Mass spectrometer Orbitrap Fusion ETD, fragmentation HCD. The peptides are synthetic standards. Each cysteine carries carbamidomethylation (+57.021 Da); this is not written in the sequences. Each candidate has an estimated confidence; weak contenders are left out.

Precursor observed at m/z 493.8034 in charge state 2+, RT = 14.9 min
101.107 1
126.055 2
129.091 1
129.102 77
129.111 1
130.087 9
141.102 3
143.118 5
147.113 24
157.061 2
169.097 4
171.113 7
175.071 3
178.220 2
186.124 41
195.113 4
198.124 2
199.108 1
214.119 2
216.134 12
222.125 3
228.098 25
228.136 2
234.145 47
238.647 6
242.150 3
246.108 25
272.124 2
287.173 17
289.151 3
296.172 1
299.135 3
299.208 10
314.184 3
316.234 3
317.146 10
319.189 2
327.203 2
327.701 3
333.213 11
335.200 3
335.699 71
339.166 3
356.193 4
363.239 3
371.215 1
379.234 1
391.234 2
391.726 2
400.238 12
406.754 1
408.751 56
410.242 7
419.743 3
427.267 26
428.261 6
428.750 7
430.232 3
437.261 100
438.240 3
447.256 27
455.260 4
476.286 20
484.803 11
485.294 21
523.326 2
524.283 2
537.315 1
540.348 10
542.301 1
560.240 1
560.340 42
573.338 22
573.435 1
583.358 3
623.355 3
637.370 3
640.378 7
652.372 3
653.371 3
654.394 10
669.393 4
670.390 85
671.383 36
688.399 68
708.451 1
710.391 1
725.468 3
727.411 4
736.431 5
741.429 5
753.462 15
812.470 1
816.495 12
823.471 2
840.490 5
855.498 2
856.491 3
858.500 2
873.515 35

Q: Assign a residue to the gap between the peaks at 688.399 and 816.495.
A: Gap of 128.096 observed, consistent with residue mass 128.095 for lysine (K).

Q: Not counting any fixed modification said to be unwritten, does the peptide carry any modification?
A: None.

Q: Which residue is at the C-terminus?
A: K = lysine.

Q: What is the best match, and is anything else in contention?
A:
1) LGKQINVSK | 99%

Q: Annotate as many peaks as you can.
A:
mz,ion
101.107,imm(K)
129.102,y1-H2O
130.087,y1-NH3
143.118,a2
147.113,y1
171.113,b2
186.124,internal GK
214.119,internal NV
216.134,y2-H2O
228.136,internal IN
234.145,y2
242.150,internal QI
299.208,b3
314.184,internal GKQ
319.189,b6-NH3++
327.203,internal INV
327.701,b6++
333.213,y3
335.699,y6-H2O++
356.193,internal QIN
400.238,y7-NH3++
408.751,y7++
410.242,b4-NH3
427.267,b4
428.261,y8-H2O++
428.750,y8-NH3++
430.232,y4-NH3
437.261,y8++
447.256,y4
455.260,internal QINV
484.803,p-H2O++
485.294,p-NH3++
523.326,b5-NH3
540.348,b5
560.340,y5
637.370,b6-NH3
654.394,b6
670.390,y6-H2O
671.383,y6-H2O 13C
688.399,y6
725.468,a7
736.431,b7-NH3
753.462,b7
816.495,y7
823.471,b8-NH3
840.490,b8
855.498,y8-H2O
856.491,y8-NH3
873.515,y8

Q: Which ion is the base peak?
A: You are looking at y8++ at m/z 437.261, which corresponds to the last 8 residues (GKQINVSK), charge 2+.

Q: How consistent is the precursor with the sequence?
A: The calculated m/z comes out at 493.8033, for an error of +0.2 ppm.

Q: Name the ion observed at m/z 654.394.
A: m/z 654.394 is due to b6, that is, the first 6 residues (LGKQIN), charge 1+.